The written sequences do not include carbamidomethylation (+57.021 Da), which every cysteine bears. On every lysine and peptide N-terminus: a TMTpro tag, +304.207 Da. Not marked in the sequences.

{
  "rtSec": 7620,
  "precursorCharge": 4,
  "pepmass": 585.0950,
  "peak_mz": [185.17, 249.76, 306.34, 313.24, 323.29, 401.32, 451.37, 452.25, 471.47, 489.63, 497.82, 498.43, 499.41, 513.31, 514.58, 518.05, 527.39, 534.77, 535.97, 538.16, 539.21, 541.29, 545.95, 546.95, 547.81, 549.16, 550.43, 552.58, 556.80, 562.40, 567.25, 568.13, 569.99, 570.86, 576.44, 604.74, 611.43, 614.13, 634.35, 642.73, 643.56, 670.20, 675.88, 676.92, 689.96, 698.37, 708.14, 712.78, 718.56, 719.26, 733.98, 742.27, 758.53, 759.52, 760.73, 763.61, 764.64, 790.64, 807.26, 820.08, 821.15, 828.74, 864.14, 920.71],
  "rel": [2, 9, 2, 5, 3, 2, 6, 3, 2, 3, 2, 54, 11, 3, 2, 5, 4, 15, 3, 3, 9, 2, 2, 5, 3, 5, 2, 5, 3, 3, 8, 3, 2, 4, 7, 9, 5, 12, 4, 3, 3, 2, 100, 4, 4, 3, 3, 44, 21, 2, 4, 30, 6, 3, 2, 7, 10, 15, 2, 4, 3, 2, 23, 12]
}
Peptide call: IAQPGDHVSVTGIFLPILR
Reliability: fairly high
Lower-ranked matches: none in contention
Mods: only the fixed ones; Elemental formula: C102[13C]7H178N26[15N]2O28; Theoretical neutral mass: 2336.3541 Da; Matched intensity: 27%; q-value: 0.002; Protein match: DNA replication licensing factor MCM7 (MCM7, P33993); Position in protein: 264-282; Order not fixed by the main ion series: I1-G12, I17-R19
Peak annotations: {"y3": 401.32, "y4": 498.43, "y4²⁺": 249.76, "y5": 611.43, "y6": 758.53, "b12²⁺": 733.98, "b13²⁺": 790.64, "b14²⁺": 864.14, "b15²⁺": 920.71, "y4 iso1": 499.41, "y6 iso1": 759.52}

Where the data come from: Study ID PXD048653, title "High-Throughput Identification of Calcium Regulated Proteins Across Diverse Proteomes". The sample was sourced from Homo sapiens. The sample: strain: HEK293T; material: cell lysate, soluble fraction after heating; treatment: thermal gradient 42-62 °C (PISA); fraction: 3. Cleaved with trypsin. Instrument used: Orbitrap Eclipse. Fragmentation used: CID. Expect fragment mass errors of up to 0.5 m/z.